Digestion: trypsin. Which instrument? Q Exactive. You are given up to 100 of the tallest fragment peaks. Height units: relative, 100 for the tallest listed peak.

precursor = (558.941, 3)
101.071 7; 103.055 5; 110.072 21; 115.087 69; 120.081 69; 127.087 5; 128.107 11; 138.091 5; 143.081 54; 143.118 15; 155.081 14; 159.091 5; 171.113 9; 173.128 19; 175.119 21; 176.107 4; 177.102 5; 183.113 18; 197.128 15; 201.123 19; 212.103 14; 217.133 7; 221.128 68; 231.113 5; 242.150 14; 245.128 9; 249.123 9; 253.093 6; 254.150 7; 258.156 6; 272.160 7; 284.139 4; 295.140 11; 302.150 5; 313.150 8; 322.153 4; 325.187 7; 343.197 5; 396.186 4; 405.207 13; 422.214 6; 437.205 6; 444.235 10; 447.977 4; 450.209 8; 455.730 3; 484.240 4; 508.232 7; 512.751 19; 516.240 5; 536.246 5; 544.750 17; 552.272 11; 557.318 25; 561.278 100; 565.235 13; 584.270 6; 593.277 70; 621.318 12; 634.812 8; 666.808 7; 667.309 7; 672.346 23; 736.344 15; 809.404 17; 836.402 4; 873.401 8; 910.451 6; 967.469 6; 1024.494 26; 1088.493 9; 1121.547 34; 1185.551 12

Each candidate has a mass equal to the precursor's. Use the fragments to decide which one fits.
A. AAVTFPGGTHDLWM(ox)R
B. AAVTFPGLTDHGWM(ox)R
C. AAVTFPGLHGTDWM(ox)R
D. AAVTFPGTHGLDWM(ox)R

A

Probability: 99%
Ion assignments:
ion	m/z
imm(H)	110.072
a2	115.087
imm(F)	120.081
internal PG-CO	127.087
b2	143.081
internal AV-CO	143.118
internal PG	155.081
imm(W)	159.091
internal AV	171.113
internal VT-CO	173.128
y1	175.119
internal VT-H2O	183.113
internal VT	201.123
internal PGG	212.103
internal FP-CO	217.133
internal TF-CO	221.128
internal TF-H2O	231.113
b3	242.150
internal FP	245.128
internal TF	249.123
internal HD	253.093
internal AVT-H2O	254.150
y2-CH4SO	258.156
internal AVT	272.160
internal FPG	302.150
internal PGGT	313.150
y2	322.153
b4-H2O	325.187
b4	343.197
y6-CH4SO^2+	405.207
y6^2+	437.205
y3-CH4SO	444.235
internal PGGTH	450.209
y8-CH4SO^2+	484.240
y3	508.232
y9-CH4SO^2+	512.751
y8^2+	516.240
y9^2+	544.750
y4-CH4SO	557.318
y10-CH4SO^2+	561.278
internal PGGTHD	565.235
y10-H2O^2+	584.270
y10^2+	593.277
y4	621.318
y11-CH4SO^2+	634.812
y11^2+	666.808
y11^2+ isotope	667.309
y5-CH4SO	672.346
y5	736.344
y6-CH4SO	809.404
y6	873.401
y7-CH4SO	910.451
y8-CH4SO	967.469
y9-CH4SO	1024.494
y9	1088.493
y10-CH4SO	1121.547
y10	1185.551